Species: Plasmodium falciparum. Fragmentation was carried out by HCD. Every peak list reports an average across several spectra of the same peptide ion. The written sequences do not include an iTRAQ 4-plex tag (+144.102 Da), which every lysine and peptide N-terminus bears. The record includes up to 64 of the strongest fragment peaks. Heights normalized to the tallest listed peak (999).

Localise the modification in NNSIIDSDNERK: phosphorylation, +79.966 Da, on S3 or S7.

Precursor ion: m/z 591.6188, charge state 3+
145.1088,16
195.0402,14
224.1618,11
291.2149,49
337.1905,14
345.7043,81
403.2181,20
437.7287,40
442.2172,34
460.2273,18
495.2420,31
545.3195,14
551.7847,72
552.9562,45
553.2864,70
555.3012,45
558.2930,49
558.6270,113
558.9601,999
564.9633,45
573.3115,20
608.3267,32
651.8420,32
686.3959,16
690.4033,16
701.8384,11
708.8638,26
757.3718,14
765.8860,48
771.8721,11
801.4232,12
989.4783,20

The site of modification is S7; the peptide is NNSIIDS[Phospho]DNERK. The ions b3 at 460.2273, b4 at 573.3115 and b5 at 686.3959 fit S7 and not S3.

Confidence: 99%
Marked peaks: intact tag 145.1088; y2²⁺ 224.1618; y1 291.2149; y4-NH3²⁺ 337.1905; y4²⁺ 345.7043; y5²⁺ 403.2181; y6-H3PO4²⁺ 437.7287; b3-H2O 442.2172; b3 460.2273; y7-H3PO4²⁺ 495.2420; a4 545.3195; y8-H3PO4²⁺ 551.7847; b4-H2O 555.3012; precursor-H3PO4³⁺ 558.9601; b4 573.3115; y9-H3PO4²⁺ 608.3267; y10-H3PO4²⁺ 651.8420; b5 686.3959; y4 690.4033; y11-H3PO4²⁺ 708.8638; b6 801.4232; y7-H3PO4 989.4783